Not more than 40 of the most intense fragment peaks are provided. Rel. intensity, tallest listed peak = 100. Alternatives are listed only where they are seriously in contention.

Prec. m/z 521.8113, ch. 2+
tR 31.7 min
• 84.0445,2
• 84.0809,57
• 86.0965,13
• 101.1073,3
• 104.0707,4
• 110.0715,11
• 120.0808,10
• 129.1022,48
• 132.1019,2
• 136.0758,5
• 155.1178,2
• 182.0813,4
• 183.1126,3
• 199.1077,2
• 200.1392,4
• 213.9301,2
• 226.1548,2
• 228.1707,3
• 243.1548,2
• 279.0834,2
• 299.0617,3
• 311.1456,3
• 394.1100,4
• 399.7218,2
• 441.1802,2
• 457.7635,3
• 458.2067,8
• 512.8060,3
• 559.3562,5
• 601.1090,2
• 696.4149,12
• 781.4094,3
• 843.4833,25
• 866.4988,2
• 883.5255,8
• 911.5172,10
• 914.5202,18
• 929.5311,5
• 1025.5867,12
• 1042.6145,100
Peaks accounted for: 132.1019 y1 +L, 559.3562 y5, 696.4149 y6 +H, 843.4833 y7 +F, 914.5202 y8 +A, 457.7635 y8++, 200.1392 b2 +KA, 399.7218 b7++, 911.5172 b8 +L, 183.1126 b2-NH3, 781.4094 b7-NH3, 101.1073 a1, 883.5255 a8, 512.8060 p-H2O++, 1042.6145 p, 84.0809 imm. K-NH3, 86.0965 imm. L/I, 110.0715 imm. H, 120.0808 imm. F
Best candidate: KAFHRASLL 99%
Modifications: none | Chemical formula: C48H79N15O11 | Precursor mass error: -0.3 ppm | Bonds covered: 6 of 8 | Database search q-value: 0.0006 | Protein match: Zinc finger protein 616 (ZNF616, Q08AN1) | Protein's organism: Homo sapiens | Measured neutral mass: 1041.608 Da | Order not shown by the fragments: R5-S7

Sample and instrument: Species in the dataset: Homo sapiens and Human immunodeficiency virus 1. Conditions of this sample: strain: CD4.221-C*12:02; material: B lymphoblastoid cells; treatment: HIV-1 NL4-3 PolV472A infection; genotype: virus Pol V472A mutant; time: 3 days post infection; extract: HLA class I peptides (W6/32 immunoprecipitation); fraction: odd fraction pool. Enzyme: none (no digestion step). Spectra were acquired on Q Exactive HF.